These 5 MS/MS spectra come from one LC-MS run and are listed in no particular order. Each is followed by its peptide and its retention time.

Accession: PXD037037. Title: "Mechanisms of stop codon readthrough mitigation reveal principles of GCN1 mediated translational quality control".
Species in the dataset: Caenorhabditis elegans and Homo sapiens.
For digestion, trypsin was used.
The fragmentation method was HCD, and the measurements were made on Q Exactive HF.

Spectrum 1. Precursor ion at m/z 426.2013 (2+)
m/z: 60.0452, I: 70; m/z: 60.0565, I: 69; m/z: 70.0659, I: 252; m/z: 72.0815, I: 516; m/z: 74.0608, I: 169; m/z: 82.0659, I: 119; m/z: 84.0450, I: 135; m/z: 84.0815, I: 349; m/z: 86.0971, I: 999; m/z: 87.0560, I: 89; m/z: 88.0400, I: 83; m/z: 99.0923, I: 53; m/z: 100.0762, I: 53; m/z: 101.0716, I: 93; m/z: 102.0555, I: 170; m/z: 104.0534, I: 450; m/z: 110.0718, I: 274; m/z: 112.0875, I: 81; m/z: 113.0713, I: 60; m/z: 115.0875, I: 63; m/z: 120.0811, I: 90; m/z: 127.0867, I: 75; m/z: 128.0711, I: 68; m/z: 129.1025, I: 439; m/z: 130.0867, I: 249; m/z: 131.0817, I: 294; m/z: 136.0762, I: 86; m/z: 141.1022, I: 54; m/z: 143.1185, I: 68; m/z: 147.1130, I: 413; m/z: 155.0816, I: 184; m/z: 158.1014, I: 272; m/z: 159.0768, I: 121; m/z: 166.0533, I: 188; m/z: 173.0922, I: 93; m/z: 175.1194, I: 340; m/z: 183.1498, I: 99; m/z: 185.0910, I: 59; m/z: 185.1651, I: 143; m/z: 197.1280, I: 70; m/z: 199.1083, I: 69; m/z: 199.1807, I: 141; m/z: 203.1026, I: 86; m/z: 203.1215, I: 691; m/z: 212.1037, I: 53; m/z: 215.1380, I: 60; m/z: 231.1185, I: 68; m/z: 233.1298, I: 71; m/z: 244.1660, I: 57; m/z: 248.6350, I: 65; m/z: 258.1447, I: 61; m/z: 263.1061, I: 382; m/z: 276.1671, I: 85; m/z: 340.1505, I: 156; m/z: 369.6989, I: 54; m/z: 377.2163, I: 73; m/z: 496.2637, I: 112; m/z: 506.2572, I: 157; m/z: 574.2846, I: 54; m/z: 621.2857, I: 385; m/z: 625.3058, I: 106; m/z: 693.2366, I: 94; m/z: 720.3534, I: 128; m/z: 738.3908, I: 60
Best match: MVDETTR (confidence 99%)
Annotation: 203.1215 (a2), 72.0815 (imm(V)), 104.0534 (imm(M)), 621.2857 (y5), 175.1194 (y1), 102.0555 (imm(E)), 74.0608 (imm(T)), 506.2572 (y4), 84.0450 (imm(E-H2O)), 720.3534 (y6), 276.1671 (y2), 88.0400 (imm(D)), 112.0875 (imm(R-NH3)), 377.2163 (y3), 231.1185 (b2)
RT (min): 15.6

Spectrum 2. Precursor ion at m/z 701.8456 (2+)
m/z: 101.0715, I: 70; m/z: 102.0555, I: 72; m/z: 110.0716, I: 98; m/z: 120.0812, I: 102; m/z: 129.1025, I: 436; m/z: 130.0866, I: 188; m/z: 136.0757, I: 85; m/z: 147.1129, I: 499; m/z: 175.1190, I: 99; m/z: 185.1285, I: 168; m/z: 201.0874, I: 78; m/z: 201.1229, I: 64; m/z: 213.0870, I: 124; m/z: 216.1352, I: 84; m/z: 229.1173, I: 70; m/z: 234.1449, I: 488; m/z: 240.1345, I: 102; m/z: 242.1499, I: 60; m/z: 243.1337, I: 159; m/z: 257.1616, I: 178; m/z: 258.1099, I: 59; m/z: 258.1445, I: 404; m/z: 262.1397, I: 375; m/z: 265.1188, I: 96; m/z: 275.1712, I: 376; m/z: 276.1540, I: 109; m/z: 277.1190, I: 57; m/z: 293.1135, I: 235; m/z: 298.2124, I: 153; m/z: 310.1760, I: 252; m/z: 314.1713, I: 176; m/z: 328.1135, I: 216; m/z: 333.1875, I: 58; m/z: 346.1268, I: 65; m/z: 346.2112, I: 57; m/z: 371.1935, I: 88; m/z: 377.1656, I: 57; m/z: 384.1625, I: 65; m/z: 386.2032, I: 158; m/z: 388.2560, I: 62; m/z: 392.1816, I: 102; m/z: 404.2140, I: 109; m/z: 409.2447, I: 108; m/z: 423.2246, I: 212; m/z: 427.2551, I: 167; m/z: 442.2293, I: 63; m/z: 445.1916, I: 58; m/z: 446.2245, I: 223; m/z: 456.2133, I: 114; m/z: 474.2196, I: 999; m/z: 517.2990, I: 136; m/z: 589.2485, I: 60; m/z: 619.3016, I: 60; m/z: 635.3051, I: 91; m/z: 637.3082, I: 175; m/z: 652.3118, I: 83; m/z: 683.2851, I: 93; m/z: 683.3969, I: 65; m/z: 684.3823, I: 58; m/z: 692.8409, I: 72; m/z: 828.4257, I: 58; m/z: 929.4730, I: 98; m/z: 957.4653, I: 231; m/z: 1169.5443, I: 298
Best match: VSEERLNEPDSK (confidence 99%)
Annotation: 147.1129 (y1), 234.1449 (y2), 129.1025 (y1-H2O), 1169.5443 (b10), 957.4653 (b8), 446.2245 (y4), 328.1135 (int(SEE-H2O)), 130.0866 (y1-NH3), 929.4730 (a8), 216.1352 (y2-H2O), 652.3118 (y11++), 692.8409 (precursor-H2O++), 102.0555 (imm(E)), 346.1268 (int(SEE)), 828.4257 (b7), 445.1916 (b4)
RT (min): 25.0

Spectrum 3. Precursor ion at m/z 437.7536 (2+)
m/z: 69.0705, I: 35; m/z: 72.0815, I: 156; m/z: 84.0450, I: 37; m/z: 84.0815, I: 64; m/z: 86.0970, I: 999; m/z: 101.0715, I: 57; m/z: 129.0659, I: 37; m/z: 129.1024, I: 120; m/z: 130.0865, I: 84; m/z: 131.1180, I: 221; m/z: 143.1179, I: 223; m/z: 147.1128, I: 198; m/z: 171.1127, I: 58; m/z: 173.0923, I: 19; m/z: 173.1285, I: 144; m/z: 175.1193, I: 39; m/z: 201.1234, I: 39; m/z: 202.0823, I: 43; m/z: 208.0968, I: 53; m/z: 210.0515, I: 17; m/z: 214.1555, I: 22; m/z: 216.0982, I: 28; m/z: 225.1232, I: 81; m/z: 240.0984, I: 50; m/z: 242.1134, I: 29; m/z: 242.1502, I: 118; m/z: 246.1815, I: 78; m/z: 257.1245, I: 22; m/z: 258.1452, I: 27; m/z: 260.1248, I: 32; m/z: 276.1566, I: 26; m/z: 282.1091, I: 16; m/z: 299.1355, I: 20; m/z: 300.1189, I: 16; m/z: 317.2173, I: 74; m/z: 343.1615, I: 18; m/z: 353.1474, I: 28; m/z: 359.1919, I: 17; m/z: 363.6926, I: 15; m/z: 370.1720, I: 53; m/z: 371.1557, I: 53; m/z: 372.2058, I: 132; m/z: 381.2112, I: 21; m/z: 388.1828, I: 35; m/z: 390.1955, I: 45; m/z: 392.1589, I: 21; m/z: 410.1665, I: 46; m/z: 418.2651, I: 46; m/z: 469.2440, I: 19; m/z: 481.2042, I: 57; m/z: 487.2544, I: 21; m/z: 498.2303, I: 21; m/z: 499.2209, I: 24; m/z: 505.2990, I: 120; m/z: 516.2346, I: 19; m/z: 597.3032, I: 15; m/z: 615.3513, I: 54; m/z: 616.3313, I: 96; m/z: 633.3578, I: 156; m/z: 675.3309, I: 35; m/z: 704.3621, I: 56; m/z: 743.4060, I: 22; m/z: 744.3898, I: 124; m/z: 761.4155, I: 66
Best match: IQQSTAVK (confidence 99%)
Annotation: 86.0970 (imm(L/I)), 143.1179 (int(AV-CO)), 147.1128 (y1), 72.0815 (imm(V)), 633.3578 (y6), 372.2058 (y7-H2O++), 744.3898 (y7-NH3), 129.1024 (y1-H2O), 505.2990 (y5), 242.1502 (b2), 616.3313 (y6-NH3), 130.0865 (y1-NH3), 225.1232 (b2-NH3), 246.1815 (y2), 317.2173 (y3), 761.4155 (y7), 84.0815 (imm(K-NH3)), 171.1127 (int(AV)), 101.0715 (imm(Q)), 615.3513 (y6-H2O), 418.2651 (y4), 201.1234 (y4-NH3++), 84.0450 (imm(Q-NH3)), 388.1828 (int(QSTA)), 260.1248 (int(STA)), 242.1134 (int(STA-H2O)), 216.0982 (int(QS)), 743.4060 (y7-H2O), 257.1245 (int(QQ)), 214.1555 (a2), 381.2112 (y7++), 173.0923 (int(TA)), 359.1919 (int(STAV))
RT (min): 14.1

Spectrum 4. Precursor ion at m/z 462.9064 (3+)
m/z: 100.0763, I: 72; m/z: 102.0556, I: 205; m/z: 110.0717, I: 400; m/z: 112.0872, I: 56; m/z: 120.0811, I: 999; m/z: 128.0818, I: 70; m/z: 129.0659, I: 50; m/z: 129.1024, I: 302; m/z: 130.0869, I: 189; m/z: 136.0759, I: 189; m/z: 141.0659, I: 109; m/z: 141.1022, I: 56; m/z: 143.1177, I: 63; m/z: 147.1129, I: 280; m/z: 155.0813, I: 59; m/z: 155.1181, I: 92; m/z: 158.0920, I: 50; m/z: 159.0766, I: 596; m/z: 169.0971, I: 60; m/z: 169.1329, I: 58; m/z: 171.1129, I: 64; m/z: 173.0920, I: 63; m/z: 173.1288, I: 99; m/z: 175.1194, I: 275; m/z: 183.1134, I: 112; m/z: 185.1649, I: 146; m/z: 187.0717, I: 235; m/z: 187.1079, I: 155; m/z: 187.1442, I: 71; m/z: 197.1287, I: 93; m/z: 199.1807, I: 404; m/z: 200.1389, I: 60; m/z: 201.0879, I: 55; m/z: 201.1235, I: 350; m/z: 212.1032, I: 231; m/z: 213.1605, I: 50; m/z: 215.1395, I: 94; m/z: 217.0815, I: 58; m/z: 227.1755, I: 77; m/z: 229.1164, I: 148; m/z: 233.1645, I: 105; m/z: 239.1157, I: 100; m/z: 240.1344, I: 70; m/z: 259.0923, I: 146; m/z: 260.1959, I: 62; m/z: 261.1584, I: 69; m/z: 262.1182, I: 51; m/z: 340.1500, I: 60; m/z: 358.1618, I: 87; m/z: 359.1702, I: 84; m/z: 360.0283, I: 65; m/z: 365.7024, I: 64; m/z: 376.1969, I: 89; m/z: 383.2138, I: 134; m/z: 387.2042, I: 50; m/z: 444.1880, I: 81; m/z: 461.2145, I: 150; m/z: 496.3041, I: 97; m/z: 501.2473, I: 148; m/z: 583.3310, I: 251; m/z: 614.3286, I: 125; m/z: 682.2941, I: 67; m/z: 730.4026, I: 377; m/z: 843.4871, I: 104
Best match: DAEEVIFSLAHR (confidence 99%)
Annotation: 120.0811 (imm(F)), 159.0766 (a2), 110.0717 (imm(H)), 730.4026 (y6), 175.1194 (y1), 583.3310 (y5), 187.0717 (b2), 102.0556 (imm(E)), 383.2138 (y3), 843.4871 (y7), 496.3041 (y4), 358.1618 (int(EEV)), 365.7024 (y6++), 340.1500 (int(EEV-H2O)), 112.0872 (imm(R-NH3)), 158.0920 (y1-NH3)
RT (min): 132.2

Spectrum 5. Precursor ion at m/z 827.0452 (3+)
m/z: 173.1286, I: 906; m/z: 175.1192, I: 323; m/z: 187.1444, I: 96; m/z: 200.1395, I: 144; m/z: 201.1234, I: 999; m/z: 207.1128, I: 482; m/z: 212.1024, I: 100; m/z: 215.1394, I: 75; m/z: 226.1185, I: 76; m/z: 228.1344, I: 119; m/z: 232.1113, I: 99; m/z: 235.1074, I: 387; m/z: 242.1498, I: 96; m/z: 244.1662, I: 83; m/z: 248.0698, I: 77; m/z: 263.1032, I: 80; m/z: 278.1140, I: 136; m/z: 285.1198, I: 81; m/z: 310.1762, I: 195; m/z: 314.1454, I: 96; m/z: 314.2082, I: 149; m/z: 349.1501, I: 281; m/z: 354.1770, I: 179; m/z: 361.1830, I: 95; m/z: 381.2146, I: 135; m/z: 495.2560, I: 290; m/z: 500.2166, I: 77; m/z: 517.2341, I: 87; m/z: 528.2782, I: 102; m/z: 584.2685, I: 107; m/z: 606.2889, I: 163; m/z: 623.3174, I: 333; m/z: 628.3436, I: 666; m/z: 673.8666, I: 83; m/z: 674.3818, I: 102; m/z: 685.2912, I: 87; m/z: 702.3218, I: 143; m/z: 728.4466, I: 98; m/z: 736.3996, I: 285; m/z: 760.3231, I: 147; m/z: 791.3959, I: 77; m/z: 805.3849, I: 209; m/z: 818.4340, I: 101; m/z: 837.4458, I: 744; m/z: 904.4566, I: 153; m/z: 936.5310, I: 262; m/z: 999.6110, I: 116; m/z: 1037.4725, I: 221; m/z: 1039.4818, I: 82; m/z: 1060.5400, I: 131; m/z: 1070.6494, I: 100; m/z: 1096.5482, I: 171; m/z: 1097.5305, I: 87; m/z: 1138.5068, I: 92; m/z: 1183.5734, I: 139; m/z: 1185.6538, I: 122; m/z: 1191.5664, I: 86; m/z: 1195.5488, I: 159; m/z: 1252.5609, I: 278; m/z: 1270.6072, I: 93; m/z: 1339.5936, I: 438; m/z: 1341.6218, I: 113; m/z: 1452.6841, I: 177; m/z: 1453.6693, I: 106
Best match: AYNPAGQGSFDTSSC(cam)VTIQNAYK (confidence 99%)
Annotation: 837.4458 (y7), 207.1128 (a2), 235.1074 (b2), 623.3174 (y5), 495.2560 (y4), 736.3996 (y6), 349.1501 (b3), 310.1762 (y2), 354.1770 (int(PAGQ)), 1096.5482 (y9), 606.2889 (y5-NH3), 1195.5488 (y22-H2O++), 314.2082 (int(VTI)), 702.3218 (b7), 1183.5734 (y10), 381.2146 (y3), 314.1454 (int(QNA)), 1270.6072 (y11), 685.2912 (b7-NH3), 517.2341 (b5), 500.2166 (b5-NH3), 226.1185 (int(PAG))
RT (min): 102.0